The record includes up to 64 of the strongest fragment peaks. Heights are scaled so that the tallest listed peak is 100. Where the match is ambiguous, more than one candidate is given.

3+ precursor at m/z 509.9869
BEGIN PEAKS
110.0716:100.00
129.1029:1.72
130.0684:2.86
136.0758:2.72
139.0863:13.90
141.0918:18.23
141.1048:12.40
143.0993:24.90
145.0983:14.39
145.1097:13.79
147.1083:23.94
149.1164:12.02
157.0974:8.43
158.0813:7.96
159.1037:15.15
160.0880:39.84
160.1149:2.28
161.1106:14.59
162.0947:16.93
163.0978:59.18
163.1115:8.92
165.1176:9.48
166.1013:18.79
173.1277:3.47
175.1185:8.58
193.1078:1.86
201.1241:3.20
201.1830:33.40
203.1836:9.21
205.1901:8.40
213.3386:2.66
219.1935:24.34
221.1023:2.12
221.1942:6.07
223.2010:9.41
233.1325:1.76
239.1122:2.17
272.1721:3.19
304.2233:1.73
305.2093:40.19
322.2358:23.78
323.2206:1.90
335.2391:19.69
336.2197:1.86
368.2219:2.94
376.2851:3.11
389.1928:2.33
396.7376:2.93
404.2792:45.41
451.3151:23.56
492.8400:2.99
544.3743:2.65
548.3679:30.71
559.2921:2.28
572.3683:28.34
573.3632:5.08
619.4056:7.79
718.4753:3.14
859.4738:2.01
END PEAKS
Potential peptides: {"(itraq8)-VPAHTVAPK(itraq8)": "high, 99%"}
Mods: an iTRAQ 8-plex tag on the N-terminus and an iTRAQ 8-plex tag on K9
Monoisotopic mass: 1526.9394 Da
Precursor mass error: -0.4 ppm
Intensity explained: 35%
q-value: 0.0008
From protein: Metadherin b (A0A3Q1GBP8)
Position in protein: 255-263
Protein's organism: Acanthochromis polyacanthus
Observed mass: 1526.939 Da
Residues whose order the peaks leave open: P2-A3, H4-T5
Annotation: 451.3151 y1, 548.3679 y2, 619.4056 y3, 718.4753 y4, 404.2792 b1, 572.3683 b3, 396.7376 b5-H2O^2+, 376.2851 a1, 544.3743 a3, 110.0716 H immonium, 305.2093 whole tag

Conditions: The analysed material came from Acanthochromis polyacanthus. The study examines how elevated CO2 (short-term, long-term developmental and inter-generational exposure) affects the brain proteome of 5-week-old juvenile spiny damselfish whose parents were either behaviourally sensitive or tolerant to elevated CO2. Pools of three brains per treatment and parental phenotype were labelled with iTRAQ 8-plex, giving two experiments (two family lines) each mixing four CO2 treatments for two parental phenotypes. Experimental condition: material: whole brain; time: juvenile, 5 weeks old; extract: protein, tryptic peptides, SCX fractionated; mixed channels: control and elevated CO2 (short-term, long-term, inter-generational) for sensitive and tolerant parental phenotypes. The proteins were cleaved with trypsin. MS used: Q Exactive HF.